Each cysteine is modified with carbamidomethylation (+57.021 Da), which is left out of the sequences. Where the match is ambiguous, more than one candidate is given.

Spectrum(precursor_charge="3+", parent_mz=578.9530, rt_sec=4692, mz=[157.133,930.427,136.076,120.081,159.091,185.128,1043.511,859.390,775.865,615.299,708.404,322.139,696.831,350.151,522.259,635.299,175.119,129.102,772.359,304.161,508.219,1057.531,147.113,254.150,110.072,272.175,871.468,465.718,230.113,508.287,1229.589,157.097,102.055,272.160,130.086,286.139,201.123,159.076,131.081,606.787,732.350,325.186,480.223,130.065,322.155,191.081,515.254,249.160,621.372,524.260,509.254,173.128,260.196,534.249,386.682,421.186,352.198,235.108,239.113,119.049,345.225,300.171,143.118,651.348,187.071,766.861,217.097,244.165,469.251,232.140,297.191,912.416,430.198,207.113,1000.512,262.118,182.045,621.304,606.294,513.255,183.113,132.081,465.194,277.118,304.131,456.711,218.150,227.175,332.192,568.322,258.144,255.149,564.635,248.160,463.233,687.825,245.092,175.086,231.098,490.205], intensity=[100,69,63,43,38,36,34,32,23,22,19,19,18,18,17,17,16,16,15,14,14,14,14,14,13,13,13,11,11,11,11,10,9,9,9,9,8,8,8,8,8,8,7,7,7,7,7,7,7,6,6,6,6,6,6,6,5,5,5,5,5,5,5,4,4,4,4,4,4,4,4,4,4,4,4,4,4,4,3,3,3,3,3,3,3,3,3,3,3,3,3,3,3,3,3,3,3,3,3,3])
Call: ALSAYWIASHTTEER
Match confidence: confident
Mods: none
Precursor error: -0.1 ppm
Intensity explained: 70%
Residues the ladder does not order: A1-L2, T12-E13
Assigned peaks:
175.119: y1
304.161: y2
534.249: y4
635.299: y5
772.359: y6
386.682: y6 2+
859.390: y7
430.198: y7 2+
930.427: y8
465.718: y8 2+
1043.511: y9
522.259: y9 2+
1229.589: y10
615.299: y10 2+
696.831: y11 2+
732.350: y12 2+
775.865: y13 2+
185.128: b2
272.160: b3
912.416: y8-H2O
456.711: y8-H2O 2+
513.255: y9-H2O 2+
606.294: y10-H2O 2+
606.787: y10-NH3 2+
687.825: y11-H2O 2+
766.861: y13-H2O 2+
254.150: b3-H2O
325.186: b4-H2O
157.133: a2
244.165: a3
131.081: SA-CO internal
159.076: SA internal
173.128: LS-CO internal
183.113: LS-H2O internal
201.123: LS internal
207.113: AY-CO internal
231.098: TE internal
235.108: AY internal
239.113: HT internal
272.175: WI-CO internal
300.171: WI internal
304.131: SAY-H2O internal
322.139: SAY internal
322.155: YW-CO internal
350.151: YW internal
421.186: AYW internal
463.233: YWI internal
508.219: SAYW internal
102.055: immonium E
110.072: immonium H
136.076: immonium Y
159.091: immonium W

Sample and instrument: Organism of origin: Homo sapiens. Fragmentation type: HCD.